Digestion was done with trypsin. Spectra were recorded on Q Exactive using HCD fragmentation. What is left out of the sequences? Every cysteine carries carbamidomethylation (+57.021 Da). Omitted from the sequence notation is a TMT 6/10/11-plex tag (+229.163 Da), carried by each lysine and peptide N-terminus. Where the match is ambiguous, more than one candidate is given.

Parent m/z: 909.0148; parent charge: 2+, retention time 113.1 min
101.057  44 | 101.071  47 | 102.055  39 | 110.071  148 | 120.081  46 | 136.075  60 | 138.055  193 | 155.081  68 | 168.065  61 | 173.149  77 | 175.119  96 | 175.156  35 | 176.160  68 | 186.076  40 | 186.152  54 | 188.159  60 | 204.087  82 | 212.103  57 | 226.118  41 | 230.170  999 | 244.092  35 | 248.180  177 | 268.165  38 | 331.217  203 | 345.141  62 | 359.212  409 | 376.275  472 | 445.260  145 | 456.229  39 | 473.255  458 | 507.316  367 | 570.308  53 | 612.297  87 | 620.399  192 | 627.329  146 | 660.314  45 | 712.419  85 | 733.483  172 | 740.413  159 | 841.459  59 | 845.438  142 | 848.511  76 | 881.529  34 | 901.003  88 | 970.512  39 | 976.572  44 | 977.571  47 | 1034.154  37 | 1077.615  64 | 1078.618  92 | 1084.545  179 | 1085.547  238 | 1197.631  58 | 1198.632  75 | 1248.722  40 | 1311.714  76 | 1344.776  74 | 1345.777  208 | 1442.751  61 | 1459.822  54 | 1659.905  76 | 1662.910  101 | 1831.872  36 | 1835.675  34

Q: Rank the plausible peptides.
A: ENPGLTQDIIMK [secure]

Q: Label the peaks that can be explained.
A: imm(Q) 101.071, imm(E) 102.055, internal PG 155.081, internal NP 212.103, whole tag 230.170, internal QD 244.092, internal PGL 268.165, a_1 331.217, internal TQD 345.141, b_1 359.212, y_1 376.275, a_2 445.260, b_2-NH3 456.229, b_2 473.255, y_2 507.316, b_3 570.308, internal PGLTQD 612.297, y_3 620.399, b_4 627.329, a_5 712.419, y_4 733.483, b_5 740.413, b_6 841.459, y_5 848.511, y_6 976.572, y_6 M+1 977.571, y_7 1077.615, b_8 1084.545, b_8 M+1 1085.547, b_9 1197.631, b_9 M+1 1198.632, y_10 1344.776

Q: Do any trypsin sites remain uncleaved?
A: No.